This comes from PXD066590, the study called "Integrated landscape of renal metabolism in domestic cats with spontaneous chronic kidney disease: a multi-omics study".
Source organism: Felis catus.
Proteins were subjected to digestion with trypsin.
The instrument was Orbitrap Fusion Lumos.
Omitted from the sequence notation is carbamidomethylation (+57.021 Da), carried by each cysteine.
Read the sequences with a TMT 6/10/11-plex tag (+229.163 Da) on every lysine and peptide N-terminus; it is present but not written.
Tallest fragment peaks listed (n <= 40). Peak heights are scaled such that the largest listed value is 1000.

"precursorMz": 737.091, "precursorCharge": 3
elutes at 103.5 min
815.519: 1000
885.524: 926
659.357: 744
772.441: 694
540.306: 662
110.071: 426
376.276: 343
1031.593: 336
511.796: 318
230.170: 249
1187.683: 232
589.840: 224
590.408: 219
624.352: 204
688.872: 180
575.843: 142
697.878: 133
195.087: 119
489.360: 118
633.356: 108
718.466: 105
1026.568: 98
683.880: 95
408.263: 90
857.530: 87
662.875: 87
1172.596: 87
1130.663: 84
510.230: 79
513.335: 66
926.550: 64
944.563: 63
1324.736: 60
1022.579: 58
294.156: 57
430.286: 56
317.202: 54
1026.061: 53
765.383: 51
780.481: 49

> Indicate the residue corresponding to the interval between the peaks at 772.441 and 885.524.
The difference is 113.083, which corresponds to leucine or isoleucine (L/I), residue mass 113.084.

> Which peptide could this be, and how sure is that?
#1 SLGGDIIHGVSEPQTLK | 0.99

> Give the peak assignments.
* 110.071 = immonium H
* 195.087 = internal HG
* 230.170 = intact tag
* 294.156 = internal HGV
* 317.202 = b1
* 376.276 = y1
* 408.263 = y5^2+
* 430.286 = b2
* 489.360 = y2
* 511.796 = b8^2+
* 540.306 = b9^2+
* 589.840 = b10^2+
* 590.408 = y3
* 624.352 = b11-H2O^2+
* 633.356 = b11^2+
* 659.357 = b5
* 662.875 = y10^2+
* 688.872 = b12-H2O^2+
* 697.878 = b12^2+
* 718.466 = y4
* 772.441 = b6
* 815.519 = y5
* 857.530 = a7
* 885.524 = b7
* 926.550 = y6-H2O
* 944.563 = y6
* 1022.579 = b8
* 1031.593 = y7
* 1130.663 = y8
* 1187.683 = y9
* 1324.736 = y10